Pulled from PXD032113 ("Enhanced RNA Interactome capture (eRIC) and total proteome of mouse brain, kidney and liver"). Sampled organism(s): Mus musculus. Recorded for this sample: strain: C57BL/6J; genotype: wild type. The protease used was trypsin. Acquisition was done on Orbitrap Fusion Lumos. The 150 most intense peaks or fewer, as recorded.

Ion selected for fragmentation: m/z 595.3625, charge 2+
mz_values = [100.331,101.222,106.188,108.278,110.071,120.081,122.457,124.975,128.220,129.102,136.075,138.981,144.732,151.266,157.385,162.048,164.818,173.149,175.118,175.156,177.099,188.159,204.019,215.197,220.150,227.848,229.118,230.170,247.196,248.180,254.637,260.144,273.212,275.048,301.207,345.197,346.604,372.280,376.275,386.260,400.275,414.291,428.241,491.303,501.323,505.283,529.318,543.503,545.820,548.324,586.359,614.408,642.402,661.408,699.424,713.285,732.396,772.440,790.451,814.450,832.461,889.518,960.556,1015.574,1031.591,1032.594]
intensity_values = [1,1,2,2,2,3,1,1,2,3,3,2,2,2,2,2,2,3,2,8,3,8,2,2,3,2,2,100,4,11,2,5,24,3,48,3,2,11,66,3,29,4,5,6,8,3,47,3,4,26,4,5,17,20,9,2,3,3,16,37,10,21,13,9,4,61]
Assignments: 376.275 y1 | 491.303 y2 | 548.324 y3 | 661.408 y4 | 790.451 y5 | 889.518 y6 | 301.207 b1 | 400.275 b2 | 529.318 b3 | 642.402 b4 | 699.424 b5 | 814.450 b6 | 772.440 y5-H2O | 273.212 a1 | 372.280 a2 | 501.323 a3 | 614.408 a4 | 586.359 parent-H2O^2 | 229.118 internal VE | 230.170 whole tag
Call: (tmt)-AVELGDK(tmt) [high, 99%]
PTMs: a TMT 6/10/11-plex tag on the N-terminus and a TMT 6/10/11-plex tag on K7; Elemental formula: C47[13C]8H94N10[15N]2O16; Monoisotopic mass: 1188.7120 Da; Explained intensity: 70%; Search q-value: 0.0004